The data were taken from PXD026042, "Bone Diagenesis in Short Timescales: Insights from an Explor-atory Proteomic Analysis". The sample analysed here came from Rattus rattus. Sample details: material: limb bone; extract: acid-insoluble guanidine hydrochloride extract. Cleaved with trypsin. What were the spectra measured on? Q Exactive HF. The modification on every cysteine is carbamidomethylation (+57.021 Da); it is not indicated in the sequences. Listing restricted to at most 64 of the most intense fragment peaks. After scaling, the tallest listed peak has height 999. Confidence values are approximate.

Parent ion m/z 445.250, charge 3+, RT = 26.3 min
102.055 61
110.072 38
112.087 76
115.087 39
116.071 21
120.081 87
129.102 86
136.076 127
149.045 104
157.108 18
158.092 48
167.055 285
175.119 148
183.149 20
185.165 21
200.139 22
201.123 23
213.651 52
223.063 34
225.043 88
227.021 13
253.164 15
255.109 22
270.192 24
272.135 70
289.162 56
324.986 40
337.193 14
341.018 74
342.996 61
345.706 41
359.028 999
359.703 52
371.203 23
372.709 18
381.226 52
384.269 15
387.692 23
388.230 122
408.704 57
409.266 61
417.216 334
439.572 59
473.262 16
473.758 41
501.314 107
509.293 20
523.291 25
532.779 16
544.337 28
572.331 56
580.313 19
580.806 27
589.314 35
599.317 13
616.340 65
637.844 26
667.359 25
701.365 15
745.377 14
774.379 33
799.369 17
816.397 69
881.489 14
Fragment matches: y1 = 175.119, y2 = 289.162, y3 = 388.230, y4 = 501.314, y5 = 616.340, y6 = 745.377, y8++ = 532.779, y9++ = 589.314, b2 = 270.192, b3++ = 213.651, b5++ = 359.703, b6++ = 417.216, b7++ = 473.758, b8++ = 523.291, b9++ = 580.313, y1-H2O = 157.108, y1-NH3 = 158.092, y2-NH3 = 272.135, y3-NH3 = 371.203, y5-NH3 = 599.317, y9-NH3++ = 580.806, b2-NH3 = 253.164, b3-NH3 = 409.266, b4-NH3 = 572.331, b5-NH3 = 701.365, b6-NH3 = 816.397, b6-NH3++ = 408.704, parent-NH3+++ = 439.572, imm(E) = 102.055, imm(R-NH3) = 112.087, imm(Y) = 136.076
Proposed sequence: RLRYEDIVNR
Confidence: very strong
Formula: C57H96N20O17
Monoisotopic mass: 1332.7262 Da
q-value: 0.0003
Neutral mass: 1332.728 Da